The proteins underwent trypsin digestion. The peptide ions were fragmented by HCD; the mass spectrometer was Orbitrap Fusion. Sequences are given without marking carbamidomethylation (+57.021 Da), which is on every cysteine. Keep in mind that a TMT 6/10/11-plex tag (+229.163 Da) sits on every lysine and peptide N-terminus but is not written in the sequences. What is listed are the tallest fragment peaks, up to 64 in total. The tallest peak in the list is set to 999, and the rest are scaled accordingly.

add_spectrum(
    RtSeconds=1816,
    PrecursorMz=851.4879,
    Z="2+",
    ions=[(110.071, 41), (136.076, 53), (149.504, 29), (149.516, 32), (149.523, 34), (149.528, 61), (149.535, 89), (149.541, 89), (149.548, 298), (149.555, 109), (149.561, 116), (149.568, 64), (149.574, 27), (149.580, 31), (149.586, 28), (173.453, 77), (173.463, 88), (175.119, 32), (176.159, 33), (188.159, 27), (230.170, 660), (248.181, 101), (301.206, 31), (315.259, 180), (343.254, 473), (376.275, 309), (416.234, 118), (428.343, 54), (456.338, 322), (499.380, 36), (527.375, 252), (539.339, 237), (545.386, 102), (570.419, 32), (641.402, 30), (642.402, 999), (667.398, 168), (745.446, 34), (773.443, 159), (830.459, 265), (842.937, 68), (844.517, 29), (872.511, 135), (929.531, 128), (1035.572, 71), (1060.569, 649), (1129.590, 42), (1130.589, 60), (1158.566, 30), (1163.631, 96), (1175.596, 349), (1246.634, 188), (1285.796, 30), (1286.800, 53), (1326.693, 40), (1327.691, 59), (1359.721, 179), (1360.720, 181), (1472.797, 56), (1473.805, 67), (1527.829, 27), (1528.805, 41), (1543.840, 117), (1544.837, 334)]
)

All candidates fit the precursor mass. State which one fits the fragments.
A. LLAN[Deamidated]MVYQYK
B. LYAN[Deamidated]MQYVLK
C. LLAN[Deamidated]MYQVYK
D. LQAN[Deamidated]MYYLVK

Answer: A, LLAN[Deamidated]MVYQYK. Counting the matched b and y ions gives 18 for A, 4 for B, 14 for C and 4 for D.

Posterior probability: 99%
Matched peaks: 136.076 [imm Y] | 230.170 [whole tag] | 315.259 [a1] | 343.254 [b1] | 376.275 [y1] | 428.343 [a2] | 456.338 [b2] | 499.380 [a3] | 527.375 [b3] | 539.339 [y2] | 642.402 [b4] | 667.398 [y3] | 745.446 [a5] | 773.443 [b5] | 830.459 [y4] | 844.517 [a6] | 872.511 [b6] | 929.531 [y5] | 1035.572 [b7] | 1060.569 [y6] | 1158.566 [y7-NH3] | 1163.631 [b8] | 1175.596 [y7] | 1246.634 [y8] | 1326.693 [b9] | 1327.691 [b9 M+1] | 1359.721 [y9] | 1360.720 [y9 M+1]